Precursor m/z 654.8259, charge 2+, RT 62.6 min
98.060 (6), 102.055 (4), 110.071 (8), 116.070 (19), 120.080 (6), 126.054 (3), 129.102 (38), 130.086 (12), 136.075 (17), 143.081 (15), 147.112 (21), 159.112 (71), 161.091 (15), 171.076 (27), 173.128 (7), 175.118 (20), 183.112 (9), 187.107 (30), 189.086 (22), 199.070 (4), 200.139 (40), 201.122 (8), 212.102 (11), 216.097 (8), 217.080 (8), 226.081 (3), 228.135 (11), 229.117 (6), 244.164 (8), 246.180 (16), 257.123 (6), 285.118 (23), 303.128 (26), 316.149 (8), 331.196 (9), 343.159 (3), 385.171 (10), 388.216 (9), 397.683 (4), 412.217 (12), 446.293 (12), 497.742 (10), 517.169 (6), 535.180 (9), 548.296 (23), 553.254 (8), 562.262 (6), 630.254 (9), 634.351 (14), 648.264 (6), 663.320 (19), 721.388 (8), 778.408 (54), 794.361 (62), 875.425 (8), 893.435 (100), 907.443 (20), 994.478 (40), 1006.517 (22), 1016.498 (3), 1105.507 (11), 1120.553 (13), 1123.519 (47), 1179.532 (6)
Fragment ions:
147.112,y1 +K
246.180,y2 +V
446.293,y4 +SI
634.351,y6 +GM
721.388,y7 +S
778.408,y8 +G
893.435,y9 +D
1006.517,y10 +I
1120.553,y11 +N
189.086,b2 +ST
303.128,b3 +N
129.102,y1-18
130.086,y1-17
875.425,y9-18
171.076,b2-18
285.118,b3-18
161.091,a2
343.159,internal NID
Likeliest peptide: STNIDGSGMSIVK
Confidence in the match: near certain, 99%
Modifications: none
Elemental formula: C53H93N15O21S
Precursor error: -1.4 ppm
Explained intensity: 39%
Bonds covered: 9 of 12
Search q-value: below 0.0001
Protein match: LRP5_6 (MEDL_45091, A0A8S3TL55)
Residues: 671-683
Observed mass: 1307.637 Da
Probably co-isolated: SVESIMDMNKR, charge 2, m/z 655.32; its peaks: y1 175.118, b2 187.107, b3 316.149, y4 548.296, y5 663.320, y6 794.361, y7 907.443, y8 994.478, y9 1123.519

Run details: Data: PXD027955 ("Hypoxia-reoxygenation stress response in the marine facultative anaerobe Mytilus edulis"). Material from Mytilus edulis was analysed. Sample details: material: digestive gland mitochondria; extract: phosphoprotein enrichment; treatment: hypoxia-reoxygenation (10 min anoxia, 15 min reoxygenation). Protein cleavage by trypsin. Analysis was carried out on Q Exactive.